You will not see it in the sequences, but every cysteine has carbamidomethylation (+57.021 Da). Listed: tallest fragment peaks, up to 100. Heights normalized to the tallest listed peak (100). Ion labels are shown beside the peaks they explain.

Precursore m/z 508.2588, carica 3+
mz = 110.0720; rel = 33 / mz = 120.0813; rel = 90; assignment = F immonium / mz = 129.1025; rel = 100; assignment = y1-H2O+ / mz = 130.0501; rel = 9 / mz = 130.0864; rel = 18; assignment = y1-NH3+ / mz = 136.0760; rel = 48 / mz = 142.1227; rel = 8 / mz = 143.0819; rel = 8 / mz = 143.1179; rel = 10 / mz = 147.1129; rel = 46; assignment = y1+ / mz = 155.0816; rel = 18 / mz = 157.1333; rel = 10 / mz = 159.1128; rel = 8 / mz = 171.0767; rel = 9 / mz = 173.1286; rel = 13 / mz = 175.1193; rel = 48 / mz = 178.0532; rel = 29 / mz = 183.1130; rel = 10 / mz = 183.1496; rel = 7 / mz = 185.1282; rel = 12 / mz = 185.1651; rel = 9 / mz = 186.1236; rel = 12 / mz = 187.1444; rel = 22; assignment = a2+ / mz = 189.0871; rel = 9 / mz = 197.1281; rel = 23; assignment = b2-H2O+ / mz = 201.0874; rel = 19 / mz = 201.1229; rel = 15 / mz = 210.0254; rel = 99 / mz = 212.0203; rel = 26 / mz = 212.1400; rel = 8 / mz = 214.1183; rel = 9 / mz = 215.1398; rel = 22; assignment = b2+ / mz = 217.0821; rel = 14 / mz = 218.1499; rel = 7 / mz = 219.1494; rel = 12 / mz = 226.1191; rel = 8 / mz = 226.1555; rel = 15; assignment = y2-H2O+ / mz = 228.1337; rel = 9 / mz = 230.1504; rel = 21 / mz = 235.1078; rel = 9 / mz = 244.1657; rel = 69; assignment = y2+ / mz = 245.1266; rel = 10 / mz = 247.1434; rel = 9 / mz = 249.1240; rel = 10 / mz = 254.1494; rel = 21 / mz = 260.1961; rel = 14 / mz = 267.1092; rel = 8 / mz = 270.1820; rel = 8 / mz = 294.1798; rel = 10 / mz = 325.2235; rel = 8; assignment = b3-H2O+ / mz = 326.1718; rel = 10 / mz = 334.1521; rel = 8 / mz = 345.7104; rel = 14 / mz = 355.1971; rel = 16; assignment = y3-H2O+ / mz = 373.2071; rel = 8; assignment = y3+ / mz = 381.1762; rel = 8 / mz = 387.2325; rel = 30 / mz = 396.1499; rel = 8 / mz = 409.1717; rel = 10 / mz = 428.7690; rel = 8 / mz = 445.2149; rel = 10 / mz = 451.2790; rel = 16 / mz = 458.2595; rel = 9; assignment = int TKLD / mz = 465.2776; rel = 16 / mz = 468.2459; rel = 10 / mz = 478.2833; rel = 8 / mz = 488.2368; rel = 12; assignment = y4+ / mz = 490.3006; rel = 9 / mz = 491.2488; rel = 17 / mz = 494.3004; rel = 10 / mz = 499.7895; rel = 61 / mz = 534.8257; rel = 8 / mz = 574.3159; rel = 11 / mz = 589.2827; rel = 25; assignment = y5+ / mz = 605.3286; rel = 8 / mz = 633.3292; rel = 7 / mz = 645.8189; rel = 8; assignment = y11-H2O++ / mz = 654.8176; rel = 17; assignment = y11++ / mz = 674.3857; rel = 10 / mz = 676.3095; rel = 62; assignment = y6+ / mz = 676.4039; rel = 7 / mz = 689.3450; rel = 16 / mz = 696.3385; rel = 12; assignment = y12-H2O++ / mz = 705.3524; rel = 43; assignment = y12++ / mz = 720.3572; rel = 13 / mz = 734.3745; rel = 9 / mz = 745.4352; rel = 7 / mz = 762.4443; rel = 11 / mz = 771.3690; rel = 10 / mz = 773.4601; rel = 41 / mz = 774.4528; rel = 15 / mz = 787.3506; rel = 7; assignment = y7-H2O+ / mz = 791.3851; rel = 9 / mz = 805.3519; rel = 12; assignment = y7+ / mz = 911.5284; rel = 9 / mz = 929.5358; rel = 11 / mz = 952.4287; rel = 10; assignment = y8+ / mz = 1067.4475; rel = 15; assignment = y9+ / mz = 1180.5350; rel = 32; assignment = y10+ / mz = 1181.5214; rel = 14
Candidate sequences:
1) ITKLDFESTDEPK (confident, 99%)
Chemical formula: C67H107N15O25 | Error: -1.1 ppm | Cleavages seen: 12 of 12 | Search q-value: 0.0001

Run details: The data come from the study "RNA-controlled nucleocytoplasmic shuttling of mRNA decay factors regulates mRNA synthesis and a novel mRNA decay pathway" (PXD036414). The sample is from Saccharomyces cerevisiae. FLAG-tagged Xrn1 interactome affinity purified from yeast, separated by SDS-PAGE, in-gel trypsin digestion, LC-MS/MS on Q Exactive. Sample conditions: treatment: anti-FLAG pull-down (bait Xrn1-FLAG); extract: SDS-PAGE in-gel tryptic digest. The proteins underwent trypsin digestion. The fragmentation method was HCD, and the measurements were made on Q Exactive.